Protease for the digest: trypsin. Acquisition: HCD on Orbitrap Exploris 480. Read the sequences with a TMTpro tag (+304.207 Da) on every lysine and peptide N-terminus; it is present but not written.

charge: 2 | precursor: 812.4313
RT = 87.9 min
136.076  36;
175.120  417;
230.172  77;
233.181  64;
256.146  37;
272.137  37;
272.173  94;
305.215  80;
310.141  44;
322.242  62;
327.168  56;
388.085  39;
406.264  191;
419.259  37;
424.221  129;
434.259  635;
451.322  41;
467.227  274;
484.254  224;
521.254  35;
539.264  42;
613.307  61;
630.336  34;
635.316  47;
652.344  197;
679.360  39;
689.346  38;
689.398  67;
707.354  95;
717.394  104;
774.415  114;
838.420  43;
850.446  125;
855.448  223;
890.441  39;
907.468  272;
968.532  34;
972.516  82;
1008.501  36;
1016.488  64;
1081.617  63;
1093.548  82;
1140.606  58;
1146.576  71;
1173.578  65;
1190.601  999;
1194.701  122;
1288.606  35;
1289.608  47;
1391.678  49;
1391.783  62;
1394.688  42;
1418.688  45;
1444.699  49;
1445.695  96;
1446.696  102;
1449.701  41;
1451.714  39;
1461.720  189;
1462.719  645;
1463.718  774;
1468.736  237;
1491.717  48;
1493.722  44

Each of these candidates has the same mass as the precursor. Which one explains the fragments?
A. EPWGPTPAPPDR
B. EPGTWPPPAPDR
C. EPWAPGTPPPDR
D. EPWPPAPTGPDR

Chosen: A (EPWGPTPAPPDR).

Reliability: secure, 99%
Fragment matches: 175.120 is y1 | 272.137 is y2-H2O | 305.215 is cleaved tag | 310.141 is PPD internal | 406.264 is a1 | 434.259 is b1 | 467.227 is y4-NH3 | 484.254 is y4 | 539.264 is PWGPT internal | 635.316 is y6-NH3 | 652.344 is y6 | 689.398 is a3 | 717.394 is b3 | 774.415 is b4 | 850.446 is y8 | 890.441 is y9-NH3 | 907.468 is y9 | 972.516 is b6 | 1093.548 is y10 | 1140.606 is b8 | 1173.578 is y11-NH3 | 1190.601 is y11